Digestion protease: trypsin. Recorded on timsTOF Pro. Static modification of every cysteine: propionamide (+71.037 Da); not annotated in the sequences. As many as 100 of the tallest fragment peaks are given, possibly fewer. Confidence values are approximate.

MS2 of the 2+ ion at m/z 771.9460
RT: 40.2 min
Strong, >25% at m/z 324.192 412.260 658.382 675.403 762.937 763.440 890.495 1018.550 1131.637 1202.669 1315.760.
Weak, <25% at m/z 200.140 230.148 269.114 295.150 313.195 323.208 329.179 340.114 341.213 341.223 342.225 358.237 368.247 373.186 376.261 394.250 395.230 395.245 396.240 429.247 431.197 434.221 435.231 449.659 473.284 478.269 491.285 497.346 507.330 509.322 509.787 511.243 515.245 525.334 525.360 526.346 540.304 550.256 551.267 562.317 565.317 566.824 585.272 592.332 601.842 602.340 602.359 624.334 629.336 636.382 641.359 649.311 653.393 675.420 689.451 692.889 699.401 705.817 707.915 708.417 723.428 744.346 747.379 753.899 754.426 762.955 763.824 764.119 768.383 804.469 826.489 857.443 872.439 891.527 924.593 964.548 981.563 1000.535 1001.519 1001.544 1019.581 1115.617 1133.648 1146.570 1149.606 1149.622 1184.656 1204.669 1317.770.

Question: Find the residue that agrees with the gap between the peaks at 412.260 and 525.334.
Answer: The match is leucine or isoleucine (L/I): gap 113.074, residue mass 113.084.

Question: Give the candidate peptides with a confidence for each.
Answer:
* QVLALQSQLADTKK [very high]

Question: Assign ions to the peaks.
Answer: 763.440 = precursor-NH3++ | 762.937 = precursor-H2O++ | 1202.669 = y11+ | 1018.550 = y9+ | 412.260 = b4+ | 890.495 = y8+ | 324.192 = b3-NH3+ | 1315.760 = y12+ | 1131.637 = y10+ | 658.382 = y12++ | 675.403 = y6+ | 395.230 = b4-NH3+ | 653.393 = b6+ | 562.317 = y5+ | 341.223 = b3+ | 636.382 = b6-NH3+ | 491.285 = y4+ | 525.334 = b5+ | 323.208 = b3-H2O+ | 376.261 = y3+ | 394.250 = b4-H2O+ | 1001.519 = y9-NH3+ | 497.346 = a5+ | 200.140 = a2+ | 699.401 = y13-NH3++ | 601.842 = y11++ | 507.330 = b5-H2O+ | 964.548 = b9-NH3+ | 230.148 = internal-TK | 1000.535 = y9-H2O+ | 1149.622 = b11-H2O+ | 1184.656 = y11-H2O+ | 509.787 = y9++ | 981.563 = b9+ | 707.915 = y13++

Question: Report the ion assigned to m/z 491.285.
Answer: That's y4+ at m/z 491.285, in other words the last 4 residues (DTKK), charge 1+.

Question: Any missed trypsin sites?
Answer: Missed after K13; count 1.